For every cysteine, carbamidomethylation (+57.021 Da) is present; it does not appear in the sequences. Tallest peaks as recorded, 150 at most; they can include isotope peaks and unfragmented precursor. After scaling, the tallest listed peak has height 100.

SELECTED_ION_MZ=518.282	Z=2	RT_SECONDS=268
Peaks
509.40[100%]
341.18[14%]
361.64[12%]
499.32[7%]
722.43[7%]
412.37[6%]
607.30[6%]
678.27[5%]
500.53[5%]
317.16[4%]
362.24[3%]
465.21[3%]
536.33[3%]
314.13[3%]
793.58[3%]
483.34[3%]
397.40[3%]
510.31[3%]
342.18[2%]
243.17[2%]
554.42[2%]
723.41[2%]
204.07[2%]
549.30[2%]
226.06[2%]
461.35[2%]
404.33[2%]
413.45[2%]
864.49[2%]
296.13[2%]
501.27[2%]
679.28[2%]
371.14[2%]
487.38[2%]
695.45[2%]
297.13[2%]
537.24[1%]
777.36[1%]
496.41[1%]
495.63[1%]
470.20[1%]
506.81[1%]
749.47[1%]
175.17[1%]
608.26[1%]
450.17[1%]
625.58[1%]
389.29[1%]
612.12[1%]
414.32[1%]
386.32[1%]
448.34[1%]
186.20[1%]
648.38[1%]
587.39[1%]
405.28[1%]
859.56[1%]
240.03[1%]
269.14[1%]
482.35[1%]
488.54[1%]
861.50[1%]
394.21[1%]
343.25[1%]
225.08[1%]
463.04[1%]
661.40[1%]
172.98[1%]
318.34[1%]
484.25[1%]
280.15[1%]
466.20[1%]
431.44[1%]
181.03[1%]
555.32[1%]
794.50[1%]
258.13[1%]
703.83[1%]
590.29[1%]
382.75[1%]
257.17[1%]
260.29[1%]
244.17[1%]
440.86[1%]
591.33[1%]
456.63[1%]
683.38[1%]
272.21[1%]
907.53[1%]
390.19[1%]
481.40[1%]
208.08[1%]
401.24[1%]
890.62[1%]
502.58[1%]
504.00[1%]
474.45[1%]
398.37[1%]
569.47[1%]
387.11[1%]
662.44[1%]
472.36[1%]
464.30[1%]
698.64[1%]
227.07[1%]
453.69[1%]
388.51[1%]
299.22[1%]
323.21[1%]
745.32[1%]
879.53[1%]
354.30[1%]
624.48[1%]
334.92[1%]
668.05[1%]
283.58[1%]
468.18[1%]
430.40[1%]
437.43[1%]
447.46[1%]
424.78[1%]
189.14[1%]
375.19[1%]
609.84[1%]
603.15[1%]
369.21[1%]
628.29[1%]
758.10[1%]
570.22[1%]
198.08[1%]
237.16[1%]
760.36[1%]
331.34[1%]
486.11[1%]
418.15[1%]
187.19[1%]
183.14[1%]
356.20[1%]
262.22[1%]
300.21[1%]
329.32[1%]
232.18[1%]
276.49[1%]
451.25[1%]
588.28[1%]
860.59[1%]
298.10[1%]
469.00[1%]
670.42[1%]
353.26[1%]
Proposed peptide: QNAPAAAAPPK [99%]
Matched intensity: 62% | Taxon: Trypanosoma brucei
Peak annotations: 509.40 prec-H2O++, 341.18 y3, 361.64 y8++, 722.43 y8, 412.37 y4, 607.30 b7-NH3, 678.27 b8-NH3, 314.13 b3, 793.58 y9, 483.34 y5, 397.40 y9++, 243.17 b2, 554.42 y6, 723.41 y8 13C, 413.45 y4 13C, 679.28 b8-NH3 13C, 608.26 b7-NH3 13C, 484.25 y5 13C, 555.32 y6 13C, 794.50 y9 13C

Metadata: organism=Trypanosoma brucei brucei TREU927. Sample details: strain: TREU927; material: affinity-purified mitoribosomal small subunit assembly intermediate. Peptides were produced with trypsin as the protease. Acquisition was done on LTQ Orbitrap Elite. Low-resolution MS/MS; allow 0.5 m/z on fragment masses.